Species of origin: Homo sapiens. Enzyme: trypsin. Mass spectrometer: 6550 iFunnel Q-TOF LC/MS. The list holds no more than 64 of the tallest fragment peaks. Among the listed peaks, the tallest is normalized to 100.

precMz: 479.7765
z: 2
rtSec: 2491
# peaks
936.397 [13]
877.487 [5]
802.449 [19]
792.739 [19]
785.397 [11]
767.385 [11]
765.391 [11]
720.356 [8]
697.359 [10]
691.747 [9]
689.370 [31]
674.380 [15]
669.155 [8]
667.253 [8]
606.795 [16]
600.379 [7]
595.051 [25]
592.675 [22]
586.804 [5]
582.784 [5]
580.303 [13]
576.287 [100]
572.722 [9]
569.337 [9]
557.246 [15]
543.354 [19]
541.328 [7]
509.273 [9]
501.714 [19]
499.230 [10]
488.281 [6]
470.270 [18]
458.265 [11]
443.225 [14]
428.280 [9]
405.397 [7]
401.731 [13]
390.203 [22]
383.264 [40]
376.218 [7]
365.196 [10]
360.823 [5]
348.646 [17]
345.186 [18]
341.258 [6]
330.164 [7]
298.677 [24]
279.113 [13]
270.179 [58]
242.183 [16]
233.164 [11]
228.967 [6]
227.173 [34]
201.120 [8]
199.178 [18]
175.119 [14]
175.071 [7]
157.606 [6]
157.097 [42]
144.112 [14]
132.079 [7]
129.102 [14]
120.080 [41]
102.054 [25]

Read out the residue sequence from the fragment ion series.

Precursor at m/z 479.7765 and 2+, hence neutral mass 957.538 Da.

Here is the y series, read from the C-terminus and starting from water plus a proton (19.018):
y1 175.119: +156.101 = R
y3 390.203: +215.084 = possibly N + T, or Q + S
y4 576.287: +186.084 = W
y5 689.370: +113.083 = L/I
y6 802.449: +113.079 = L/I
Remainder from the last y ion to MH+: 156.10 = possibly R, or G + V

b ladder (N-terminus first), start = proton (1.007):
b(n) 157.097: +156.090 = possibly R, or G + V
b(n) 270.179: +113.082 = L/I
b(n) 383.264: +113.085 = L/I
b(n) 569.337: +186.073 = W
Last b ion to whole peptide (MH+, less water): 371.20 = residues left unassigned

Sequence with mass gaps: <gap 156.090>LLW<gap 215.084>R. Leu and Ile weigh the same, so both are written L.

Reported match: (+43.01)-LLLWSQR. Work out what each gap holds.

156.090 Da is (+43.01)-L, whose residues add up to 156.090.
215.084 Da is SQ, whose residues add up to 215.091.
Total: 957.540 Da calculated, 957.538 Da from the precursor.

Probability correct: 0.90
Matched peaks: {"a1+": 129.102, "b1+": 157.097, "y1+": 175.119, "a2+": 242.183, "b2+": 270.179, "y5++": 345.186, "b3+": 383.264, "y3+": 390.203, "y6++": 401.731, "b4+": 569.337, "y4+": 576.287, "y5+": 689.370, "y6+": 802.449}